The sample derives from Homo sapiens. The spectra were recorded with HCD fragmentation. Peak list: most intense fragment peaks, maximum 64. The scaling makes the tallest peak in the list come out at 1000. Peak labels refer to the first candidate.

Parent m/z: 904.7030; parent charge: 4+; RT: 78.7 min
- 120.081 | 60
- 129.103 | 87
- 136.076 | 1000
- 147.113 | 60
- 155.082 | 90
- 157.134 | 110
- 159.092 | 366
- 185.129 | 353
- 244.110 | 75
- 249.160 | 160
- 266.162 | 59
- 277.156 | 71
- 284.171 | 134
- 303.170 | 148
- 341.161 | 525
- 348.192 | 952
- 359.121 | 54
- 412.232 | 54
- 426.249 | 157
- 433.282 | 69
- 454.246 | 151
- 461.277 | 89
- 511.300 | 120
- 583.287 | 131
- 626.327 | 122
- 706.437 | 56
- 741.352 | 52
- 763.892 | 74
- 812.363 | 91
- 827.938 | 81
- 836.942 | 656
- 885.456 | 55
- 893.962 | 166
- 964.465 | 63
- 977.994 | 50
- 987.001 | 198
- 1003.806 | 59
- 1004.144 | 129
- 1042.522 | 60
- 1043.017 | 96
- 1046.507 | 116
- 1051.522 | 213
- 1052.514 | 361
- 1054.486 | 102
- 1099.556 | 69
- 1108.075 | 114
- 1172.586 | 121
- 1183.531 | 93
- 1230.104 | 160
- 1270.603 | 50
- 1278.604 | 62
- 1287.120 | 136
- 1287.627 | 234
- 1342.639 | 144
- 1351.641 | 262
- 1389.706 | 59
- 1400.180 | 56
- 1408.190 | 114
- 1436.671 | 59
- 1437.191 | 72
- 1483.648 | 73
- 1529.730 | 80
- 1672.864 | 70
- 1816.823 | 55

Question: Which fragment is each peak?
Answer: y1 +K 147.113 | y2 +H 284.171 | y3 +Q 412.232 | y4 +V 511.300 | y5 +D 626.327 | y6 +D 741.352 | y14 1672.864 | y14^2 836.942 | y15^2 +N 893.962 | y16^2 +W 987.001 | y17^2 +Q[+0.9840] 1051.522 | y18^2 +I 1108.075 | y19^2 +E 1172.586 | y20^2 +D 1230.104 | y21^2 +N 1287.120 | y22^2 +E 1351.641 | y23^2 +I 1408.190 | y25^2 +GW 1529.730 | y26^3 +P 1052.514 | b2 +AL 185.129 | b3 +Y 348.192 | b4 +I 461.277 | y1-H2O 129.103 | y2-H2O 266.162 | y14-H2O^2 827.938 | y15-NH3^2 885.456 | y16-H2O^2 977.994 | y17-H2O^2 1042.522 | y17-NH3^2 1043.017 | y18-NH3^2 1099.556 | y21-NH3^2 1278.604 | y22-H2O^2 1342.639 | a2 157.134 | a4 433.282 | internal PG 155.082 | internal GW 244.110 | internal LY-CO 249.160 | internal LY 277.156 | internal PGW 341.161 | internal END 359.121 | internal IPGW 454.246 | internal PGWIE 583.287 | immonium Y 136.076 | immonium W 159.092 | y21^2 M+1 1287.627

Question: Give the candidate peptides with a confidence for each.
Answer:
* ALYIPGWIENDEIQ[+0.9840]WNPPRPEINKDDVQHK (high)

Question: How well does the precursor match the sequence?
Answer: Theory gives m/z 904.7021; the error is then +1.0 ppm.